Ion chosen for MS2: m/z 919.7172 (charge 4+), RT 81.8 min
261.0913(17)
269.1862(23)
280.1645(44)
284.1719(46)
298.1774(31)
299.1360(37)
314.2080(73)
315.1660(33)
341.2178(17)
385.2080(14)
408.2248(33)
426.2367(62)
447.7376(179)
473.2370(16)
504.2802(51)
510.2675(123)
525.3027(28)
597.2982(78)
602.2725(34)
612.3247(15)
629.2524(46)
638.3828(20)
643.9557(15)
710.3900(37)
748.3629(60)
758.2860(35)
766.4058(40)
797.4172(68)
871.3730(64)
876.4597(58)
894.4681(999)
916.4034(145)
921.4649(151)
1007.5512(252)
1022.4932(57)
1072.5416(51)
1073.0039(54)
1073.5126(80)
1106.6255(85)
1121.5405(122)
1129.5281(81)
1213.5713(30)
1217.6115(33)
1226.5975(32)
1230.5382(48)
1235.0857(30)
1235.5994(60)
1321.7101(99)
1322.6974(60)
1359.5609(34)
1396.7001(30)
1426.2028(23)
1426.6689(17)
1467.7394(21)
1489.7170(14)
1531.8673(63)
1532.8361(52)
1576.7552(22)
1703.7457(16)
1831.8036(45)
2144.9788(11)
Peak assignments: 284.1719 is y2; 510.2675 is y4; 597.2982 is y5; 710.3900 is y6; 797.4172 is y7; 894.4681 is y8; 447.7376 is y8²⁺; 1007.5512 is y9; 504.2802 is y9²⁺; 1106.6255 is y10; 1321.7101 is y12; 314.2080 is b3; 525.3027 is b5; 1073.0039 is b19²⁺; 1121.5405 is b20²⁺; 876.4597 is y8-H2O; 261.0913 is internal-ME; 280.1645 is internal-PLS-H2O; 298.1774 is internal-PLS; 299.1360 is internal-PNS; 315.1660 is internal-SQV; 341.2178 is internal-QVL; 385.2080 is internal-PSLS; 426.2367 is internal-QPLS; 473.2370 is internal-KSEQ; 629.2524 is internal-PNSSQD; 638.3828 is internal-PLSQVL; 1073.5126 is b19²⁺ M+1
Proposed peptides:
- SLLPNSSQDELMEVEKSEQPLSQVLPSLSPEHK, 0.90
Chemical formula: C158H259N41O57S
Theoretical neutral mass: 3674.8349 Da
Precursor mass error: +1.3 ppm
Intensity explained: 66%
Species: Mus musculus
Observed mass: 3674.840 Da

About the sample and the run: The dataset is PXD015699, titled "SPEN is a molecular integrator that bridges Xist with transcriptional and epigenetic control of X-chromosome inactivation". The sample was taken from Mus musculus. Conditions of this sample: material: nuclear extract; extract: GFP-trap immunoprecipitate. Proteins were subjected to digestion with trypsin. Which instrument and fragmentation? Q Exactive HF-X and HCD.